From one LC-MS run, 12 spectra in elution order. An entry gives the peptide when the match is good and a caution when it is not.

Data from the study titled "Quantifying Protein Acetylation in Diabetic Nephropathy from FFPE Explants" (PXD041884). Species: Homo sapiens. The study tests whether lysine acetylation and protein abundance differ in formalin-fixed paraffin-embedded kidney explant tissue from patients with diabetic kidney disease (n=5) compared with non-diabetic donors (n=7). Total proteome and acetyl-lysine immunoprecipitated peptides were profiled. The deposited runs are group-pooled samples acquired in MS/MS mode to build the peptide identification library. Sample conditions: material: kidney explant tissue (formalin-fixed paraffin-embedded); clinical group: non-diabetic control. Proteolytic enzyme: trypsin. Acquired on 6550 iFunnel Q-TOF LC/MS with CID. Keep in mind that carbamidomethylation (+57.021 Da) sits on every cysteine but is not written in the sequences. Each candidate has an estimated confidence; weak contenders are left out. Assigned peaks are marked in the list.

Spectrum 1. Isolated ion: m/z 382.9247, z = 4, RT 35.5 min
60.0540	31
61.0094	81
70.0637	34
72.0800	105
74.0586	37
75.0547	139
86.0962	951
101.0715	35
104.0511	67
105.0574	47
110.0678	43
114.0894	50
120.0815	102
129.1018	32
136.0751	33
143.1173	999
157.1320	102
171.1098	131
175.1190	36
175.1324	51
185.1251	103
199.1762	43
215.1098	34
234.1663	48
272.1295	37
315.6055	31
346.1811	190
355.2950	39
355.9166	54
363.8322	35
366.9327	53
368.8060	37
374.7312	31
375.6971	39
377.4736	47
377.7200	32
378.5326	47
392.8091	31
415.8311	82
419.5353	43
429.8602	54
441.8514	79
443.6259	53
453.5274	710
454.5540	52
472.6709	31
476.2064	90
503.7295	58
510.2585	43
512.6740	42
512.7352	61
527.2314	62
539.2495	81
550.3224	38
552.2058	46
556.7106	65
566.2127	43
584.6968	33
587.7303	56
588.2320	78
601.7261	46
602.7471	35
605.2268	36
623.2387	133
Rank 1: not identified

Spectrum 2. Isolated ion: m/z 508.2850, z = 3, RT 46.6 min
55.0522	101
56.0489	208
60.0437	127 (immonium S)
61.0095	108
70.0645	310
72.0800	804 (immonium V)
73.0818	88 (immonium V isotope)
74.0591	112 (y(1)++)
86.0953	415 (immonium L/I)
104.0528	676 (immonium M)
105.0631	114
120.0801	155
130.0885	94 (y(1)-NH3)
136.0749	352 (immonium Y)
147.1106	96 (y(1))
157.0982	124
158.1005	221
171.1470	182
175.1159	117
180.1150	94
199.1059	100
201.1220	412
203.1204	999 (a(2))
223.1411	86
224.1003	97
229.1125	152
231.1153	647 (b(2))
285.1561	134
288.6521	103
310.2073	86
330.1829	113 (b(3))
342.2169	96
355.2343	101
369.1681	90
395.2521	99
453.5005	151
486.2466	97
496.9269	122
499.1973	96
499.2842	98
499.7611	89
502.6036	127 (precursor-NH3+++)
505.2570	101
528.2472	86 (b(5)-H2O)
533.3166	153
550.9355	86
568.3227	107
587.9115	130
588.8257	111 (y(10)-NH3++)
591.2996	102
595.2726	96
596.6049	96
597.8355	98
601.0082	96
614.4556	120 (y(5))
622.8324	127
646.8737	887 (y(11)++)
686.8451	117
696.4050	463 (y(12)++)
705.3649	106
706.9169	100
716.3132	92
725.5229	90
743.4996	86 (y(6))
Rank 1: MVVESAYEVIK[Methyl]LK
Probability: 75%
Could also be: none

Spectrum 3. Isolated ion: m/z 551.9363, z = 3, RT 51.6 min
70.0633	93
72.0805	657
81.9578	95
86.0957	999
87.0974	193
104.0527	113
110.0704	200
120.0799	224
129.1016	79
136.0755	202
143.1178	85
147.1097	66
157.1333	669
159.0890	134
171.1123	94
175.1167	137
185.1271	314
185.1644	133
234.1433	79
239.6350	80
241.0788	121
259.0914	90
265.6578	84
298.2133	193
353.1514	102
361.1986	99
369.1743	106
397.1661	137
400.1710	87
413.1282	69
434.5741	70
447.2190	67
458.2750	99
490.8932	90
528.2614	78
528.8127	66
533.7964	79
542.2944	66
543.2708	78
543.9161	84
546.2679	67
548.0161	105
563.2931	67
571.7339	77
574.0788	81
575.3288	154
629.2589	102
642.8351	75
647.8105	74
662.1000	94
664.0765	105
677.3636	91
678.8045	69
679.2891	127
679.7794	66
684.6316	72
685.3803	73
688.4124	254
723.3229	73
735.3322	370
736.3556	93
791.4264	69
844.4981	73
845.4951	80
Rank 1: no confident match

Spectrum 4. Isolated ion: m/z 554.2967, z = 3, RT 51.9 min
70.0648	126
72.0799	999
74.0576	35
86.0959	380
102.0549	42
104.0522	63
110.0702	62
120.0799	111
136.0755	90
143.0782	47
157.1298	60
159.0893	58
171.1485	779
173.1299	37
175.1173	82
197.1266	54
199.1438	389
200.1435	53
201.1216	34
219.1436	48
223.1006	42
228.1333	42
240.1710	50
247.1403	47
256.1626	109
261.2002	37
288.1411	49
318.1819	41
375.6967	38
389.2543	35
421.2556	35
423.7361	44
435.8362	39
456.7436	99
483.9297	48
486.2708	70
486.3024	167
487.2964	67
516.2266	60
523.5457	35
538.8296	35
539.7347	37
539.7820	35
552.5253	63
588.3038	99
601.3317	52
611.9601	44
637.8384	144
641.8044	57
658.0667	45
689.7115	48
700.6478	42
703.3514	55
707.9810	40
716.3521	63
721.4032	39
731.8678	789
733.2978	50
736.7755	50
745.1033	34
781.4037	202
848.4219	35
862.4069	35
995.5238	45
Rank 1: no confident match

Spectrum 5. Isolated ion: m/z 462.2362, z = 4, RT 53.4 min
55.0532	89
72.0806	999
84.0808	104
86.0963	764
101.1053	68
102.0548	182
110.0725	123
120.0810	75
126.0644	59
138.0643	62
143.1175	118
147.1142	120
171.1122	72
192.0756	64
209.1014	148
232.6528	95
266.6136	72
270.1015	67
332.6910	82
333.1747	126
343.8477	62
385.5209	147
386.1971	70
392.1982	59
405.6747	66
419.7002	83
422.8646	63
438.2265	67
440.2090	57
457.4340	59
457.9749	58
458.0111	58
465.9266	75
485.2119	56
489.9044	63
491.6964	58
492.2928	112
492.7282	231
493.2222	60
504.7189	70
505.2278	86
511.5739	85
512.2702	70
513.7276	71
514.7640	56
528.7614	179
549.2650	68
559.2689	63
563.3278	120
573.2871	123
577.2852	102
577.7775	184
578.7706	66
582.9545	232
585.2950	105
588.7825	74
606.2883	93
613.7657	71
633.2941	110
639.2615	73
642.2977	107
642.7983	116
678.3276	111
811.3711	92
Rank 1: not identified

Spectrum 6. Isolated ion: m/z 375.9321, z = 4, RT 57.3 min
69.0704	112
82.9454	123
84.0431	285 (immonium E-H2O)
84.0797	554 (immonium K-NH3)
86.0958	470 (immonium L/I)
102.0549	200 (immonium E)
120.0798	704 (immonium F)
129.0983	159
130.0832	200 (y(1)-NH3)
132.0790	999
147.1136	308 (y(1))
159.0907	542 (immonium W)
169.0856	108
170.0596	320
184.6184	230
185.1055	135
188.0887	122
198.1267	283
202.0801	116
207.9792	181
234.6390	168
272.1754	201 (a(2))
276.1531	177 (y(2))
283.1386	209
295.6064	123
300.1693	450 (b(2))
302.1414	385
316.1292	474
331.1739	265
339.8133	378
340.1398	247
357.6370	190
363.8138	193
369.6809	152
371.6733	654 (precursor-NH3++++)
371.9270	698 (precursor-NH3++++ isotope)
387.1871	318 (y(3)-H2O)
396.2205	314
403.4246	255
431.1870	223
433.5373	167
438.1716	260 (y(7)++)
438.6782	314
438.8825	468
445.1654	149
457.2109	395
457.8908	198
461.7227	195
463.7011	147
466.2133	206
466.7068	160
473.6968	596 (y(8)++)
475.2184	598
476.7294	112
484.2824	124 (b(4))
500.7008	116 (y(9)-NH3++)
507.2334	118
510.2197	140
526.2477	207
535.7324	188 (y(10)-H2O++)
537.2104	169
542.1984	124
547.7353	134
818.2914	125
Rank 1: WLLAAAGVEFEEK with a calcium ion in place of two protons (+37.947 Da); the site is not settled
Probability: 90%
Could also be: none

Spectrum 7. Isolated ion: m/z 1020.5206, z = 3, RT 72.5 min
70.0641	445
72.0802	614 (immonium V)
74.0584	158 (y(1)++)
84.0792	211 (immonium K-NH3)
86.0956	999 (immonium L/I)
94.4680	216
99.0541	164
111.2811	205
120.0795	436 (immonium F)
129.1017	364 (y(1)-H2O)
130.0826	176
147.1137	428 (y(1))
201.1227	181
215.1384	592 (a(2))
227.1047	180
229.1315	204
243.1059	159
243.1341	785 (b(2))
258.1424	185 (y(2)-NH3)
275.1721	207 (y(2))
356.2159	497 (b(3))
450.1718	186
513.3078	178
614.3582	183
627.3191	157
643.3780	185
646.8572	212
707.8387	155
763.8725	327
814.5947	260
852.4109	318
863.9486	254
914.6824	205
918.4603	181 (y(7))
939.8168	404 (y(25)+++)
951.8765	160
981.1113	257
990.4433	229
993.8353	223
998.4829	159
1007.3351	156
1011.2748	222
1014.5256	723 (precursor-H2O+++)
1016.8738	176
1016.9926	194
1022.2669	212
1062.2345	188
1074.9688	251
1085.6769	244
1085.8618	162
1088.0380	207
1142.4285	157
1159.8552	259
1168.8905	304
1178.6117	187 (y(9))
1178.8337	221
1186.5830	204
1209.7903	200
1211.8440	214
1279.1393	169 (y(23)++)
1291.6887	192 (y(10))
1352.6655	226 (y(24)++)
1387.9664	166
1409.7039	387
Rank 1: EILFSVDSSINQSIGGVILFHETLYQK + a sodium ion in place of a proton (+21.982 Da) (site open)
Probability: 40%
Could also be: none

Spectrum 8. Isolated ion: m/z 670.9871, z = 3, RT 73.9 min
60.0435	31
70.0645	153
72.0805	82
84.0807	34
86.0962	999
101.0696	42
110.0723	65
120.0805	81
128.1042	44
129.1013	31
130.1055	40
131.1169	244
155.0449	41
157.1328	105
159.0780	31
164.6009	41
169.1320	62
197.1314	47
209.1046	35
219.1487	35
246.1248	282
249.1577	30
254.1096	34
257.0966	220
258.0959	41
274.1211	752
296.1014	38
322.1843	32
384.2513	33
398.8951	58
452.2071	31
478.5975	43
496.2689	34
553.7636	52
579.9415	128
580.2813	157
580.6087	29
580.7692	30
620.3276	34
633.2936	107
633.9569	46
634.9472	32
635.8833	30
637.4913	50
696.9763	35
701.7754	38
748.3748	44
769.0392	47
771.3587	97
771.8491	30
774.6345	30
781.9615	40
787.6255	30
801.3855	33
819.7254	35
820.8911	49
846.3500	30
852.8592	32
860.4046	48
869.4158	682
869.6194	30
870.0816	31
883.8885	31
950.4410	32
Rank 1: no confident match

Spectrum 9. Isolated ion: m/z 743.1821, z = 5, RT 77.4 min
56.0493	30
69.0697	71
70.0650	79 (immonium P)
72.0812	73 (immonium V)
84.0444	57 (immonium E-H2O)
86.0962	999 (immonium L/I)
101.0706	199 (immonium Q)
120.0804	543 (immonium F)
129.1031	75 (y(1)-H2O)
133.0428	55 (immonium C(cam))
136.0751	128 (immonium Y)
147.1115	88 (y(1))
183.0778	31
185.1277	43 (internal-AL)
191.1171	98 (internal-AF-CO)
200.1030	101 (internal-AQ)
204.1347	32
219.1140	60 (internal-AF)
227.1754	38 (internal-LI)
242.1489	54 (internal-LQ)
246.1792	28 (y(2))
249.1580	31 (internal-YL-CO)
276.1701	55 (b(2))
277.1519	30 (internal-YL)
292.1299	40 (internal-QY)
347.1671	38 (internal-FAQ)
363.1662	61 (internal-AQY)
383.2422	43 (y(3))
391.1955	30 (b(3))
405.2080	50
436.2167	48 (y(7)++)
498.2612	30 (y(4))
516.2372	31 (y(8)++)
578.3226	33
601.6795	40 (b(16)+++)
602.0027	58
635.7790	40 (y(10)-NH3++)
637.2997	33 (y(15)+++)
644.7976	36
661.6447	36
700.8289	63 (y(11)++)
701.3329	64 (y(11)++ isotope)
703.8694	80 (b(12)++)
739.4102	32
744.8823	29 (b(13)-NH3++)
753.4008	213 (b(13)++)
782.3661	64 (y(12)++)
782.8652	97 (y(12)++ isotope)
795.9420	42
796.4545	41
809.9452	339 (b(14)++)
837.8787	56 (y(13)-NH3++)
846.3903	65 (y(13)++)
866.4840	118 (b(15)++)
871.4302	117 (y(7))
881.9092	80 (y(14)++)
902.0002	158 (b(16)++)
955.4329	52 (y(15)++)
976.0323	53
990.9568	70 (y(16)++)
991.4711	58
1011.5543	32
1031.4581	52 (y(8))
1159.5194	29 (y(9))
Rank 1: FKDLGEENFK[Methyl]ALVLIAFAQYLQQCPFEDHVK
Probability: 55%
Could also be: FKDLGE[Methyl]ENFKALVLIAFAQYLQQCPFEDHVK - 10%; FKDLGEE[Methyl]NFKALVLIAFAQYLQQCPFEDHVK - 10%; FKD[Methyl]LGEENFKALVLIAFAQYLQQCPFEDHVK - 5%
Too few site-determining ions to place the modification firmly.
From protein: Albumin (ALB, P02768)
Position in protein: 35-65

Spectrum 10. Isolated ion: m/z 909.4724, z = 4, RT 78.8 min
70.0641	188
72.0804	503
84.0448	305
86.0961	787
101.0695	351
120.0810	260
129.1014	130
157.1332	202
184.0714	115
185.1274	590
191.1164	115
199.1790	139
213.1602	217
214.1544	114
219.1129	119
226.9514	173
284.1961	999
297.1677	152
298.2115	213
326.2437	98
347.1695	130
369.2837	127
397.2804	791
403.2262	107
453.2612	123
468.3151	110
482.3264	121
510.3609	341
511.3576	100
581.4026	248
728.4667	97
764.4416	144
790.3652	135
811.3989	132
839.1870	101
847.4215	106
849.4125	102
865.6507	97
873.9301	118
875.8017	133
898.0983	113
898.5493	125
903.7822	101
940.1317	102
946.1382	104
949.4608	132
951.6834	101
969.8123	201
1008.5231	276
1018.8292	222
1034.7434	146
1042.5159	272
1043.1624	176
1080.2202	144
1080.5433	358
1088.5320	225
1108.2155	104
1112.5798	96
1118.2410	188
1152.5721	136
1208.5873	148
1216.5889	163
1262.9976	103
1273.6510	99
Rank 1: no reliable match

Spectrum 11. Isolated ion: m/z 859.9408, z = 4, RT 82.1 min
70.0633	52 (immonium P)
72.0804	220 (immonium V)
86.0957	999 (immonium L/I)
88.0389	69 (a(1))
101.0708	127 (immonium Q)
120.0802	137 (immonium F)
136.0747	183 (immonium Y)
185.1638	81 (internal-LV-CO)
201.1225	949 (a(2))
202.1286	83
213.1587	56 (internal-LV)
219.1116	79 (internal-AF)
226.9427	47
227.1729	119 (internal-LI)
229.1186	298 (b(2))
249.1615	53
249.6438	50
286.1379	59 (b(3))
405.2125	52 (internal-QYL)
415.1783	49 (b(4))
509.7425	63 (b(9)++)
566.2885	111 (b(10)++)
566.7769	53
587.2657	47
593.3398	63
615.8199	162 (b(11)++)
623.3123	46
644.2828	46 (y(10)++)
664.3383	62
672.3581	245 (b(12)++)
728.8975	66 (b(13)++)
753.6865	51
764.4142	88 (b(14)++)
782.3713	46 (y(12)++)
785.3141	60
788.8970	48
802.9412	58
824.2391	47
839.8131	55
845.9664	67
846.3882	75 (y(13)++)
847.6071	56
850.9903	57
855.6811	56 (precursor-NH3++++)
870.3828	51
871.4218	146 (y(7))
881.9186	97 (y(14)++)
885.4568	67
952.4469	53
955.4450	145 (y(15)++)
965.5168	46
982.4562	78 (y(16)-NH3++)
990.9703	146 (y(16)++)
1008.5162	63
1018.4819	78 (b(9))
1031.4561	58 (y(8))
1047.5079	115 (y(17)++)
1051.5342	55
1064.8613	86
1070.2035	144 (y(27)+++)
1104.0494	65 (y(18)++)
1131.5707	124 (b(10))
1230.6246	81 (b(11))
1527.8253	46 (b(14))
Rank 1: DLGEENFK[Methyl]ALVLIAFAQYLQQCPFEDHVK
Probability: 70%
Could also be: DLGEE[Methyl]NFKALVLIAFAQYLQQCPFEDHVK - 15%
Too few site-determining ions to place the modification firmly.
From protein: Albumin (ALB, P02768)
Position in protein: 37-65

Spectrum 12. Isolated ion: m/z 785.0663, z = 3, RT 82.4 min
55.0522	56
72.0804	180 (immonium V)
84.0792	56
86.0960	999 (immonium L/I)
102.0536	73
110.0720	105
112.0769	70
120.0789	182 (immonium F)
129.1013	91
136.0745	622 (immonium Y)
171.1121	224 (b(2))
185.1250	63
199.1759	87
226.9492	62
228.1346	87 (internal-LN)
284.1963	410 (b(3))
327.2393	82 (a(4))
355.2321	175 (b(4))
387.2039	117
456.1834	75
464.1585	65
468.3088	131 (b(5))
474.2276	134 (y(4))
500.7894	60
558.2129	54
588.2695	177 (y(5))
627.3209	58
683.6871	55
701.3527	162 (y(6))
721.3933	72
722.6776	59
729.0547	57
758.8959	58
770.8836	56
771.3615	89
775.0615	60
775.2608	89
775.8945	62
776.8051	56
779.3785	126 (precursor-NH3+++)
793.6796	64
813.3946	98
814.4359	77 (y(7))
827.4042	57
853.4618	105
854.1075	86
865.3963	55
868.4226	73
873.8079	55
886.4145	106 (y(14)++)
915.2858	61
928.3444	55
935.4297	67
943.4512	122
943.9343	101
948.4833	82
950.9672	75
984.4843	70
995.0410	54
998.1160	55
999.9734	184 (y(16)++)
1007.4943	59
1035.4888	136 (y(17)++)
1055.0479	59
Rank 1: LGLALNFSVFYYEILNSPDR plus a sodium ion in place of a proton (+21.982 Da), site not determined
Probability: 90%
Could also be: none
From protein: 14-3-3 protein epsilon (YWHAE, P62258)
Position in protein: 171-190